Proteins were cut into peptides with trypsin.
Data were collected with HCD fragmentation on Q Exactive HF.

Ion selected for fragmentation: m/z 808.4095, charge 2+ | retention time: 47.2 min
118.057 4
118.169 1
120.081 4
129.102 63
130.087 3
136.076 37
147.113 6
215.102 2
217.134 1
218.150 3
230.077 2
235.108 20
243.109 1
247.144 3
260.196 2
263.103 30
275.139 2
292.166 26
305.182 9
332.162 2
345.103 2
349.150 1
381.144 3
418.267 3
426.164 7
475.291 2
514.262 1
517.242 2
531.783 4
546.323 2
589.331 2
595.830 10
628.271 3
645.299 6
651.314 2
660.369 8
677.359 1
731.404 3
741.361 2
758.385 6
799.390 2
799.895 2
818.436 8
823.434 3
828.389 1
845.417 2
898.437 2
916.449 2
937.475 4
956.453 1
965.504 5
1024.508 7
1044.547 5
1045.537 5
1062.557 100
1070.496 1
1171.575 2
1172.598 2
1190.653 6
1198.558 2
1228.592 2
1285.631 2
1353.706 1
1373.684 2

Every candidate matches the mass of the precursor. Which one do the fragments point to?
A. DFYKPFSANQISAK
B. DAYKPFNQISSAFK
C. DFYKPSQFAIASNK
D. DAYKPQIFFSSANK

A, i.e. DFYKPFSANQISAK.

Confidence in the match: confident
Matched peaks: 147.11: y1, 218.15: y2, 305.18: y3, 418.27: y4, 546.32: y5, 660.37: y6, 731.40: y7, 818.44: y8, 965.50: y9, 1062.56: y10, 531.78: y10^2, 1190.65: y11, 595.83: y11^2, 1353.71: y12, 677.36: y12^2, 263.10: b2, 426.16: b3, 651.31: b5, 956.45: b8, 1070.50: b9, 1198.56: b10, 129.10: y1-H2O, 130.09: y1-NH3, 1044.55: y10-H2O, 1045.54: y10-NH3, 235.11: a2, 799.90: p-NH3^2, 243.11: internal NQ, 292.17: internal YK, 332.16: internal PFS, 517.24: internal PFSAN, 645.30: internal PFSANQ, 120.08: imm F, 136.08: imm Y